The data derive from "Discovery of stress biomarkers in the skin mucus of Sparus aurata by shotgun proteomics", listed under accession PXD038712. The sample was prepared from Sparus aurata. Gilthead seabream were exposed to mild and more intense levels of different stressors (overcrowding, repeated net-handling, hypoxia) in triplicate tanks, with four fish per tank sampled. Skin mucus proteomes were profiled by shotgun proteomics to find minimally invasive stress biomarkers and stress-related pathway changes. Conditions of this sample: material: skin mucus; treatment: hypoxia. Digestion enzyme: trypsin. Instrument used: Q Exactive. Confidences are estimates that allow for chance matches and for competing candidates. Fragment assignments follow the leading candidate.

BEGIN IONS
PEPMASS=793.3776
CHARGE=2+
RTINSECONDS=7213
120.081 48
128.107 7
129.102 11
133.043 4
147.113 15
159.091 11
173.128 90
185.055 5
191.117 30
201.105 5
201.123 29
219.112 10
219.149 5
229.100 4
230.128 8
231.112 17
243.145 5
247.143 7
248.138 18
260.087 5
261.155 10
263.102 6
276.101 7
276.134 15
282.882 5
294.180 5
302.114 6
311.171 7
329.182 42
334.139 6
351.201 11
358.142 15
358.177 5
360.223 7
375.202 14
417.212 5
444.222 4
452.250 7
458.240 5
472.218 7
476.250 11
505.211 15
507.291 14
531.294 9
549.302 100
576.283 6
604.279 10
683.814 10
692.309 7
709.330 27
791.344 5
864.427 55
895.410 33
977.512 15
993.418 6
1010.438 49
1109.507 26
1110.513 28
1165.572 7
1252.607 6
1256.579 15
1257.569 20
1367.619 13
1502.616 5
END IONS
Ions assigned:
mz,ion
147.113,y1 +K
261.155,y2 +N
360.223,y3 +V
507.291,y4 +F
864.427,y7 +PME
977.512,y8 +L
1165.572,y10 +GM
1252.607,y11 +S
1367.619,y12 +D
219.112,b2 +AF
334.139,b3 +D
129.102,y1-H2O
243.145,y2-H2O
191.117,a2
260.087,int(DSG)
276.101,int(SGM)
358.142,int(PME)
505.211,int(PMEF)
604.279,int(PMEFV)
120.081,immonium F
Assignment: AFDSGMLPMEFVNK, probability 0.90
Mods: none
Mass error: +5.7 ppm
Bonds covered: 9 of 13
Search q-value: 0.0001
Protein: ATP-citrate synthase (ACLY, A0A671Y249)
Observed mass: 1584.741 Da
Another precursor seems to contribute: SIQFVDWC[Carbamidomethyl]PTGFK [z=2] - b2 201.123, y2 294.180, b3 329.182, y3 351.201, y4 452.250, b4 476.250, y5 549.302, y6 709.330, y7 895.410, y8 1010.438, y9 1109.507, y10 1256.579